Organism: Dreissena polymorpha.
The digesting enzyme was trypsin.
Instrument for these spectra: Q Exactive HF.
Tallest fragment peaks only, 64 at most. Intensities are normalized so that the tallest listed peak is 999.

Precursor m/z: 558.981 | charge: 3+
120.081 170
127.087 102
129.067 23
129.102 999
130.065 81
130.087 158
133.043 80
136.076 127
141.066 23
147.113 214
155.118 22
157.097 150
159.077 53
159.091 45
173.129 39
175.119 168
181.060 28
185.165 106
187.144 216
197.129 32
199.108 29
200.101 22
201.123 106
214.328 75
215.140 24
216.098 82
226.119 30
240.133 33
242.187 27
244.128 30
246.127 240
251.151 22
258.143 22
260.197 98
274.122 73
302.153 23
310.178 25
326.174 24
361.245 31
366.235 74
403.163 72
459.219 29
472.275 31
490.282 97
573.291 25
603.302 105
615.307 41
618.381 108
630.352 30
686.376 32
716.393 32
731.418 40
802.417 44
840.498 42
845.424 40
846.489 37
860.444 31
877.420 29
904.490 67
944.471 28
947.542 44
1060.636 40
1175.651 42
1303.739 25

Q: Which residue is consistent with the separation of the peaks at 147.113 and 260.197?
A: The gap comes to 113.084. The residue that fits is leucine or isoleucine (L/I), residue mass 113.084.

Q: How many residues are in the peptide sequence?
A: Length: 15 residues.

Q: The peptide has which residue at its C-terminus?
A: Lysine, written K.

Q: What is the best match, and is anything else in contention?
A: {"GVSQKDITDLKETLK": 0.99}

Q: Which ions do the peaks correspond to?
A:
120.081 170 none
127.087 102 none
129.067 23 none
129.102 999 a2
130.065 81 none
130.087 158 y1-NH3
133.043 80 none
136.076 127 none
141.066 23 none
147.113 214 y1
155.118 22 none
157.097 150 b2
159.077 53 none
159.091 45 none
173.129 39 none
175.119 168 none
181.060 28 none
185.165 106 none
187.144 216 int IT-CO
197.129 32 int IT-H2O
199.108 29 none
200.101 22 none
201.123 106 none
214.328 75 none
215.140 24 int IT
216.098 82 int SQ
226.119 30 b3-H2O
240.133 33 int KE-H2O
242.187 27 y2-H2O
244.128 30 b3
246.127 240 none
251.151 22 none
258.143 22 int KE
260.197 98 y2
274.122 73 none
302.153 23 none
310.178 25 none
326.174 24 none
361.245 31 y3
366.235 74 y6++
403.163 72 none
459.219 29 int SQKD
472.275 31 y4-H2O
490.282 97 y4
573.291 25 none
603.302 105 none
615.307 41 b6
618.381 108 y5
630.352 30 none
686.376 32 none
716.393 32 y12++
731.418 40 none
802.417 44 none
840.498 42 none
845.424 40 none
846.489 37 y7
860.444 31 none
877.420 29 none
904.490 67 none
944.471 28 b9
947.542 44 y8
1060.636 40 y9
1175.651 42 y10
1303.739 25 y11

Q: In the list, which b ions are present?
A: b2, b3, b6 and b9.

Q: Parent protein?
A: Uncharacterized protein (DPMN_063415, A0A9D4HL40), residues 89 to 103.

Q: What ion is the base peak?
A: Peak at m/z 129.102, assigned a2: the first 2 residues (GV), charge 1+, minus CO.